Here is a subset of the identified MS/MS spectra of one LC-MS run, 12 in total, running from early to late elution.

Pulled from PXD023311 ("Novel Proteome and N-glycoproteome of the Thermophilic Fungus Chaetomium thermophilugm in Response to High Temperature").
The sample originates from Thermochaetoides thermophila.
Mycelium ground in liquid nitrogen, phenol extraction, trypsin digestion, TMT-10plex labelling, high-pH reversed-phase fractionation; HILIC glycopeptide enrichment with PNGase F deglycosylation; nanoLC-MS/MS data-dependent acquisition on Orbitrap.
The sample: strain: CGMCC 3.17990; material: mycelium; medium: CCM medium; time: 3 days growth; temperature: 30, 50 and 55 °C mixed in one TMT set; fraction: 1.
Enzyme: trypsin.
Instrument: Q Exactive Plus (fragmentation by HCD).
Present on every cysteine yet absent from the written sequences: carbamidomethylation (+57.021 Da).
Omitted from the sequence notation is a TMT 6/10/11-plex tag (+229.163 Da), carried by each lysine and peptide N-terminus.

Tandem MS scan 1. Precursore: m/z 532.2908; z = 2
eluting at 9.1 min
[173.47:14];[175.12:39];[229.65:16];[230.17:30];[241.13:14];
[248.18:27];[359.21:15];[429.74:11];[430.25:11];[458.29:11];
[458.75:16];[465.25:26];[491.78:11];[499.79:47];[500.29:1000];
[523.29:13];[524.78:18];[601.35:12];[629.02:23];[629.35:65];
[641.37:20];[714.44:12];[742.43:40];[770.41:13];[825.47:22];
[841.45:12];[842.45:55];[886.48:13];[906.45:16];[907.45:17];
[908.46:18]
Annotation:
mz,ion
175.12,y1 +R
359.21,b1 +E
430.25,b2 +A
629.35,b4 +AQ
742.43,b5 +L
641.37,y6-CH4SO
825.47,b6-CH4SO
601.35,a4
714.44,a5
500.29,precursor-CH4SO^2
523.29,precursor-H2O^2
230.17,intact tag
Best hit: EAAQLM[+15.9949]R
P(correct): 0.90
Not ruled out: n/a
Order not shown by the fragments: A3-Q4

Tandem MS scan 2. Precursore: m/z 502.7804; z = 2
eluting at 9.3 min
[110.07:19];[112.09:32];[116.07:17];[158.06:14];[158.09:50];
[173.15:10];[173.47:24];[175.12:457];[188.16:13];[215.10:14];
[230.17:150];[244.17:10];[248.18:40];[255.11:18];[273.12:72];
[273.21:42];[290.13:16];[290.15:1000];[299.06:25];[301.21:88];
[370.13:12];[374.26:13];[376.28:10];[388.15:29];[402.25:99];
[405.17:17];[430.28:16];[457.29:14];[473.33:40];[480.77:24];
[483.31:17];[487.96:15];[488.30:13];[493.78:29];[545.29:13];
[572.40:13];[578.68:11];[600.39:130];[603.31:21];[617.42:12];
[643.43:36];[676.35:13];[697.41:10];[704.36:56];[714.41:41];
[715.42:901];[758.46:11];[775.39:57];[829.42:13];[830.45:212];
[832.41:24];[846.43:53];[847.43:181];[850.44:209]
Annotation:
mz,ion
175.12,y1 +R
290.15,y2 +D
405.17,y3 +D
603.31,y5 +VV
704.36,y6 +T
301.21,b1 +A
402.25,b2 +T
600.39,b4 +VV
715.42,b5 +D
830.45,b6 +D
158.09,y1-NH3
273.12,y2-NH3
388.15,y3-NH3
483.31,b3-H2O
697.41,b5-H2O
273.21,a1
374.26,a2
473.33,a3
572.40,a4
493.78,precursor-H2O^2
215.10,int VD
112.09,imm(R-NH3)
230.17,intact tag
Best hit: ATVVDDR
P(correct): 0.95
Not ruled out: n/a
Order not shown by the fragments: none

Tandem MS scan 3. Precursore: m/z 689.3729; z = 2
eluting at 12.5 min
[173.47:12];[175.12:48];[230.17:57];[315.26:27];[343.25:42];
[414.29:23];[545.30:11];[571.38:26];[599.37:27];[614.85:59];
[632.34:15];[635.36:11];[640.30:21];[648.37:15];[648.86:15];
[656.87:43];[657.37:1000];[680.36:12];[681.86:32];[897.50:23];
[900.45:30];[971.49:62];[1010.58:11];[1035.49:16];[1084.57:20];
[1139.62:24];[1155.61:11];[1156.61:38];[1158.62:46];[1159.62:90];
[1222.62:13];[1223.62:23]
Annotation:
mz,ion
175.12,y1 +R
545.30,y4 +QLE
632.34,y5 +S
1035.49,y9
343.25,b1 +L
414.29,b2 +A
599.37,b4 +GQ
900.45,y8-CH4SO
971.49,y9-CH4SO
897.50,b7-CH4SO
1010.58,b8-CH4SO
1139.62,b9-CH4SO
315.26,a1
571.38,a4
657.37,precursor-CH4SO^2
680.36,precursor-H2O^2
230.17,intact tag
Best hit: LAGQM[+15.9949]SQLER
P(correct): 0.90
Not ruled out: n/a
Order not shown by the fragments: G3-Q4, Q7-E9

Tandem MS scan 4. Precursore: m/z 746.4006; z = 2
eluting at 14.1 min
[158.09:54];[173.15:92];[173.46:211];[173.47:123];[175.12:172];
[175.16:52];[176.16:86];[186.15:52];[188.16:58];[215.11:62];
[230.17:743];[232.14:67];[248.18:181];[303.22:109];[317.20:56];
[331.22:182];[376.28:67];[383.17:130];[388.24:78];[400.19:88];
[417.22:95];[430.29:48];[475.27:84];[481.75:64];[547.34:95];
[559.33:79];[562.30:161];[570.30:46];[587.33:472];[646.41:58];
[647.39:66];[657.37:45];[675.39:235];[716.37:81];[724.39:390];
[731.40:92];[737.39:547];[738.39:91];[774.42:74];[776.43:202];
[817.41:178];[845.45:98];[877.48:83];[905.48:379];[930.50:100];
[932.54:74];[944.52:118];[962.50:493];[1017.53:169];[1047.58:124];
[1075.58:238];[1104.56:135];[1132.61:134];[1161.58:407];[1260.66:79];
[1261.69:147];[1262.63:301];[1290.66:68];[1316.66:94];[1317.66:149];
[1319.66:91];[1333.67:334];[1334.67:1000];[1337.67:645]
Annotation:
mz,ion
175.12,y1 +R
232.14,y2 +G
417.22,y4 +GQ
587.33,y6 +GI
716.37,y7 +E
817.41,y8 +T
930.50,y9 +I
1017.53,y10 +S
1104.56,y11 +S
1161.58,y12 +G
331.22,b1 +T
388.24,b2 +G
475.27,b3 +S
562.30,b4 +S
675.39,b5 +I
776.43,b6 +T
905.48,b7 +E
962.50,b8 +G
1075.58,b9 +I
1132.61,b10 +G
1260.66,b11 +Q
158.09,y1-NH3
215.11,y2-NH3
400.19,y4-NH3
570.30,y6-NH3
657.37,b5-H2O
303.22,a1
647.39,a5
877.48,a7
1047.58,a9
737.39,precursor-H2O^2
230.17,intact tag
Best hit: TGSSITEGIGQGR
P(correct): 0.99
Not ruled out: n/a
Order not shown by the fragments: none

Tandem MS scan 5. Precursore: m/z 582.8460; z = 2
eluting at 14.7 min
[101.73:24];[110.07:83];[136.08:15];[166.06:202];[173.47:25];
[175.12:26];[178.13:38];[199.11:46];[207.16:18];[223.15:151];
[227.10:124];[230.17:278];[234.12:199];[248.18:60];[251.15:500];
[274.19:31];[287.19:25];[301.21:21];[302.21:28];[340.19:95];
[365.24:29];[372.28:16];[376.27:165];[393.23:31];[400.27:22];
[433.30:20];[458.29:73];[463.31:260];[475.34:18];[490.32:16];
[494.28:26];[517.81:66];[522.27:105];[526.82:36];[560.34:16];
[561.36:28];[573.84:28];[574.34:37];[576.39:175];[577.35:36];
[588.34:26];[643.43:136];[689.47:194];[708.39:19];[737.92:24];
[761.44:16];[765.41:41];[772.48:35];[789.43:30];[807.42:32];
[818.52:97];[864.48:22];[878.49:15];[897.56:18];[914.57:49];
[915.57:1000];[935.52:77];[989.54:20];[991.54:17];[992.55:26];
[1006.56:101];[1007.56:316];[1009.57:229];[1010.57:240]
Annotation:
mz,ion
376.27,y1 +K
490.32,y2 +N
577.35,y3 +S
708.39,y4 +M
765.41,y5 +G
878.49,y6 +L
287.19,b1 +G
400.27,b2 +L
588.34,b4 +GM
372.28,a2
560.34,a4
573.84,precursor-H2O^2
230.17,intact tag
574.34,precursor-H2O^2+i
Best hit: GLGMSNK
P(correct): 0.90
Not ruled out: n/a
Order not shown by the fragments: none

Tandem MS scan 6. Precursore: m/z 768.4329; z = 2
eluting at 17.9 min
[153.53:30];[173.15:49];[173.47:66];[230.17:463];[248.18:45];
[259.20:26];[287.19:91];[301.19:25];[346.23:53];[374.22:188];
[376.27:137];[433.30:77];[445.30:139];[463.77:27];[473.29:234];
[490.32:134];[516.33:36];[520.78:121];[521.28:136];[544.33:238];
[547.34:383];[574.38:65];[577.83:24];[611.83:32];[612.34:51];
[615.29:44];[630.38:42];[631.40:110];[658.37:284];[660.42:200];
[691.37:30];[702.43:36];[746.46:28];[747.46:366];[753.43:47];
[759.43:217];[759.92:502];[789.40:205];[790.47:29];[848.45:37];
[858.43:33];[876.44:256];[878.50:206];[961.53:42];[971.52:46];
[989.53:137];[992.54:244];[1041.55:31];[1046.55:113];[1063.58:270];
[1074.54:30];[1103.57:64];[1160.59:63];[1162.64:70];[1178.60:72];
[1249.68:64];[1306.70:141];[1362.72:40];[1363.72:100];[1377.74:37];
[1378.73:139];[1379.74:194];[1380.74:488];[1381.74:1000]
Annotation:
mz,ion
376.27,y1 +K
433.30,y2 +G
490.32,y3 +G
547.34,y4 +G
660.42,y5 +L
747.46,y6 +S
878.50,y7 +M
992.54,y8 +N
1063.58,y9 +A
1162.64,y10 +V
1249.68,y11 +S
287.19,b1 +G
374.22,b2 +S
473.29,b3 +V
544.33,b4 +A
658.37,b5 +N
789.40,b6 +M
876.44,b7 +S
989.53,b8 +L
1046.55,b9 +G
1103.57,b10 +G
1160.59,b11 +G
858.43,b7-H2O
971.52,b8-H2O
259.20,a1
346.23,a2
445.30,a3
516.33,a4
630.38,a5
848.45,a7
961.53,a8
759.43,precursor-H2O^2
759.92,precursor-NH3^2
230.17,intact tag
Best hit: GSVANMSLGGGK
P(correct): 0.99
Not ruled out: n/a
Order not shown by the fragments: none

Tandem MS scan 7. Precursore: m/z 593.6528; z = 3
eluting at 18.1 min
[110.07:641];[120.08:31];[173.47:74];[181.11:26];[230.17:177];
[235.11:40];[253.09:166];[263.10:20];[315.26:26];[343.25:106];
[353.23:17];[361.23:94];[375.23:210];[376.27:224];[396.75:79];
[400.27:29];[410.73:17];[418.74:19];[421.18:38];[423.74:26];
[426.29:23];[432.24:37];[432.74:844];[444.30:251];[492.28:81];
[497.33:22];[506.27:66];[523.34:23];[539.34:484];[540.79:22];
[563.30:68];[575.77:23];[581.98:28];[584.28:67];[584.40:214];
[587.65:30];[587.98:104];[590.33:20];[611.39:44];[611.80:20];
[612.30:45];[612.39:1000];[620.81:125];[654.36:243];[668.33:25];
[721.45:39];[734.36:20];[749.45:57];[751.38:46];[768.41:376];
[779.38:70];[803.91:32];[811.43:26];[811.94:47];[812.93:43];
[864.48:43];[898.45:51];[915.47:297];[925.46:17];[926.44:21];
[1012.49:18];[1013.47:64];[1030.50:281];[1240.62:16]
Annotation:
mz,ion
376.27,y1 +K
539.34,y2 +Y
654.36,y3 +D
768.41,y4 +N
915.47,y5 +F
1030.50,y6 +D
584.28,y7^2 +H
668.33,y9^2 +PA
343.25,b1 +L
444.30,b2 +T
612.39,b4 +PA
749.45,b5 +H
375.23,b5^2
864.48,b6 +D
432.74,b6^2
506.27,b7^2 +F
563.30,b8^2 +N
1240.62,b9 +D
620.81,b9^2
751.38,y4-NH3
898.45,y5-NH3
1012.49,y6-H2O
1013.47,y6-NH3
575.77,y7-NH3^2
426.29,b2-H2O
523.34,b3-H2O
423.74,b6-H2O^2
611.80,b9-H2O^2
612.30,b9-NH3^2
315.26,a1
584.40,a4
721.45,a5
587.65,precursor-H2O^3
587.98,precursor-NH3^3
235.11,int DF-CO
253.09,int HD
263.10,int DF
421.18,int PAHD
110.07,imm(H)
120.08,imm(F)
230.17,intact tag
Best hit: LTPAHDFNDYK
P(correct): 0.99
Not ruled out: n/a
Order not shown by the fragments: P3-A4

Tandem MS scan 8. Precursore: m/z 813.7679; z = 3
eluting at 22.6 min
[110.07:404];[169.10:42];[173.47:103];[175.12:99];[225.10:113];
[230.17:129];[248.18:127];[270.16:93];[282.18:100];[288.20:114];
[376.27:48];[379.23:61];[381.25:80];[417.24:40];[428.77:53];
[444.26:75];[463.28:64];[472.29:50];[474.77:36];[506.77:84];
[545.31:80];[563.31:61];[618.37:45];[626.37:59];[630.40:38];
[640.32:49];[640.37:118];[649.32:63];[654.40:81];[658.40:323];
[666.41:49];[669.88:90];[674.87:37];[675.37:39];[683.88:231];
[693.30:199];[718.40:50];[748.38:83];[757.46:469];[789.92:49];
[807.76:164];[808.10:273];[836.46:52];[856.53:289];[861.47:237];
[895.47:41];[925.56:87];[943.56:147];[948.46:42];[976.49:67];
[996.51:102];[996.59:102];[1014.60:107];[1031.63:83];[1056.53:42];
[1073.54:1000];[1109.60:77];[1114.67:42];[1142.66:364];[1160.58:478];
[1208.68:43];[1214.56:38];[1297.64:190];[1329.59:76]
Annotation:
mz,ion
175.12,y1 +R
288.20,y2 +L
417.24,y3 +E
748.38,y6 +TTE
861.47,y7 +I
976.49,y8 +D
1073.54,y9 +P
1160.58,y10 +S
1297.64,y11 +H
649.32,y11^2
444.26,b2 +VD
545.31,b3 +T
658.40,b4 +I
757.46,b5 +V
856.53,b6 +V
943.56,b7 +S
1014.60,b8 +A
1142.66,b9 +Q
640.37,b10^2 +H
683.88,b11^2 +S
789.92,b13^2 +PD
640.32,y11-H2O^2
925.56,b7-H2O
996.59,b8-H2O
674.87,b11-H2O^2
675.37,b11-NH3^2
630.40,a4
1114.67,a9
807.76,precursor-H2O^3
808.10,precursor-NH3^3
225.10,int HS
110.07,imm(H)
230.17,intact tag
Best hit: VDTIVVSAQHSPDITTEELR
P(correct): 0.99
Not ruled out: n/a
Order not shown by the fragments: V1-D2, T15-E17

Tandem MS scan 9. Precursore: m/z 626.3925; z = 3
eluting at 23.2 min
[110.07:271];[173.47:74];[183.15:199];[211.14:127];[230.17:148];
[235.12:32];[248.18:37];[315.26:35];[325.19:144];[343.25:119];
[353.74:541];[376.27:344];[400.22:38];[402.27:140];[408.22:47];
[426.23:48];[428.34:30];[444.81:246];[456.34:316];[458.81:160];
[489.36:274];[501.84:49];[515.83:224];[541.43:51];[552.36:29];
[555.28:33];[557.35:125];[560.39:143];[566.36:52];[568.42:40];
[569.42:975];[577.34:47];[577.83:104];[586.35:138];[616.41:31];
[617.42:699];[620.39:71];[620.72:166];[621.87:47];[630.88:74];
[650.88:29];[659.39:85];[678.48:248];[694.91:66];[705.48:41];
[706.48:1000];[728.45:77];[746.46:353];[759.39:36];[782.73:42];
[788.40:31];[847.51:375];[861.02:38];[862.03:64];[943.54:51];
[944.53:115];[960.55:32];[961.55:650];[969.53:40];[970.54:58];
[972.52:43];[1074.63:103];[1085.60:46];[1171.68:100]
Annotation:
mz,ion
376.27,y1 +K
489.36,y2 +L
560.39,y3 +A
617.42,y4 +G
746.46,y5 +E
847.51,y6 +T
961.55,y7 +N
1074.63,y8 +L
1171.68,y9 +P
586.35,y9^2
343.25,b1 +I
456.34,b2 +I
569.42,b3 +I
706.48,b4 +H
353.74,b4^2
402.27,b5^2 +P
458.81,b6^2 +L
515.83,b7^2 +N
566.36,b8^2 +T
630.88,b9^2 +E
659.39,b10^2 +G
694.91,b11^2 +A
728.45,y5-H2O
943.54,y7-H2O
944.53,y7-NH3
577.34,y9-H2O^2
577.83,y9-NH3^2
557.35,b8-H2O^2
621.87,b9-H2O^2
650.88,b10-NH3^2
315.26,a1
428.34,a2
541.43,a3
678.48,a4
620.39,precursor-H2O^3
620.72,precursor-NH3^3
183.15,int PL-CO
211.14,int PL
235.12,int HP
325.19,int PLN
426.23,int PLNT
555.28,int PLNTE
110.07,imm(H)
230.17,intact tag
Best hit: IIIHPLNTEGALK
P(correct): 0.99
Not ruled out: n/a
Order not shown by the fragments: none

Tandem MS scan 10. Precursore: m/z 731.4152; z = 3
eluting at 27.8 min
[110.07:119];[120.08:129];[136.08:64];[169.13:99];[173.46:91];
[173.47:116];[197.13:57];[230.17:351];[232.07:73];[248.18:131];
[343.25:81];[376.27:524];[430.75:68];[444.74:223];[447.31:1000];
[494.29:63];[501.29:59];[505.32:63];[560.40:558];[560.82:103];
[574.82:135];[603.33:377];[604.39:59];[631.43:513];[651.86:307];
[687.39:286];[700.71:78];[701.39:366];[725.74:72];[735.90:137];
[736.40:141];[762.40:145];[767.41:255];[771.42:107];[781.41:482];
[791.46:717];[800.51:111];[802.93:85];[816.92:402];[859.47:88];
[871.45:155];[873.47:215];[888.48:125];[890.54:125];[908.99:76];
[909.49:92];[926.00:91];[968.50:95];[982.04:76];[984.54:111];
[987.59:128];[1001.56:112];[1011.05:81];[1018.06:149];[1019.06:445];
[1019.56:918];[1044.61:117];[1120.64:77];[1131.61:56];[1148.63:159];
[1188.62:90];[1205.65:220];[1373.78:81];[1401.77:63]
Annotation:
mz,ion
376.27,y1 +K
447.31,y2 +A
560.40,y3 +I
631.43,y4 +A
791.46,y5 +C
890.54,y6 +V
987.59,y7 +P
494.29,y7^2
1044.61,y8 +G
343.25,b1 +I
888.48,b5
444.74,b5^2
1001.56,b6 +I
501.29,b6^2
1148.63,b7 +F
574.82,b7^2
1205.65,b8 +G
603.33,b8^2
651.86,b9^2 +P
1401.77,b10 +V
701.39,b10^2
781.41,b11^2 +C
816.92,b12^2 +A
873.47,b13^2 +I
908.99,b14^2 +A
871.45,b5-NH3
984.54,b6-NH3
1131.61,b7-NH3
1188.62,b8-NH3
1120.64,a7
1373.78,a10
725.74,precursor-NH3^3
169.13,int PV-CO
197.13,int PV
232.07,int CA
120.08,imm(F)
230.17,intact tag
909.49,b14^2+i
Best hit: IMREEIFGPVCAIAK
P(correct): 0.99
Not ruled out: n/a
Order not shown by the fragments: M2-E5

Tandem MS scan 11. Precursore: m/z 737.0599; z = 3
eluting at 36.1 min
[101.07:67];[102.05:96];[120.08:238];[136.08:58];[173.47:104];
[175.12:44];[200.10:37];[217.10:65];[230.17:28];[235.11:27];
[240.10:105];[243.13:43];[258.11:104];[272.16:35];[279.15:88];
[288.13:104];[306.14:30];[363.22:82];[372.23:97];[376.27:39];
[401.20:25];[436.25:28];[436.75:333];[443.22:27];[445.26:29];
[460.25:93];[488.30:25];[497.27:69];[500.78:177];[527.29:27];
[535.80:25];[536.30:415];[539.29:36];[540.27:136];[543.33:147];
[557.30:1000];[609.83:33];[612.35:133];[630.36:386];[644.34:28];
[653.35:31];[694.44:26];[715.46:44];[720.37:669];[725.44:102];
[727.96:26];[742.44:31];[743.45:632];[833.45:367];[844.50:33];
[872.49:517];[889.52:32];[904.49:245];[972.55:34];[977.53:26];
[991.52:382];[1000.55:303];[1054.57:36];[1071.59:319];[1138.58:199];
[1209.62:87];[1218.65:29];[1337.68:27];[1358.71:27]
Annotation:
mz,ion
175.12,y1 +R
460.25,y4 +PST
557.30,y5 +P
279.15,y5^2
720.37,y6 +Y
833.45,y7 +L
904.49,y8 +A
991.52,y9 +S
1138.58,y10 +F
1209.62,y11 +A
1337.68,y12 +Q
543.33,b3 +ALE
630.36,b4 +S
743.45,b5 +L
872.49,b6 +E
1000.55,b7 +Q
1071.59,b8 +A
1218.65,b9 +F
443.22,y4-NH3
539.29,y5-H2O
540.27,y5-NH3
612.35,b4-H2O
725.44,b5-H2O
1358.71,b11-H2O
715.46,a5
844.50,a6
972.55,a7
200.10,int QA
217.10,int FS-H2O
235.11,int FS
240.10,int EQ-H2O
243.13,int LE
258.11,int EQ
272.16,int SAL
288.13,int AFS-H2O
306.14,int AFS
101.07,imm(Q)
102.05,imm(E)
120.08,imm(F)
136.08,imm(Y)
230.17,intact tag
Best hit: ALESLEQAFSALYPPSTR
P(correct): 0.99
Not ruled out: n/a
Order not shown by the fragments: A1-E3, P15-T17

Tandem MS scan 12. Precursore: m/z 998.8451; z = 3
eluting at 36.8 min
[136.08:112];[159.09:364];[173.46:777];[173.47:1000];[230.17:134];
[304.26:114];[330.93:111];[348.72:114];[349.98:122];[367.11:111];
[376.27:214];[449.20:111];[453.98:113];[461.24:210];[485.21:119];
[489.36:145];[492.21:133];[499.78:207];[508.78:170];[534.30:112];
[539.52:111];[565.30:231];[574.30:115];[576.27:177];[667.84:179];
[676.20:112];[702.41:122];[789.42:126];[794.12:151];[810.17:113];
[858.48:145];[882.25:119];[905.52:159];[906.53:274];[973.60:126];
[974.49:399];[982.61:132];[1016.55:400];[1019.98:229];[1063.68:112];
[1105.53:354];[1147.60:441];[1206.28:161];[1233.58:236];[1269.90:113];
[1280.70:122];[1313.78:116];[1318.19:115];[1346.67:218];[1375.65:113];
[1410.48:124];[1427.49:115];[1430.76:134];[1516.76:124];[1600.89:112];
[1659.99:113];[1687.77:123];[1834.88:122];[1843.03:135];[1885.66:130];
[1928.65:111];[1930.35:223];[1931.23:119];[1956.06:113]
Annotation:
mz,ion
461.24,y4
576.27,y5 +D
974.49,y9
1105.53,y10 +M
1233.58,y11 +Q
1346.67,y12 +L
858.48,b7
1016.55,b9 +GT
1147.60,b10 +M
159.09,imm(W)
230.17,intact tag
Best hit: TTIAGGQGTMWTTLLQMGELVDTANR
P(correct): 0.90
Not ruled out: n/a
Order not shown by the fragments: T1-Q7, G8-T9, W11-L14, G18-V21, T23-R26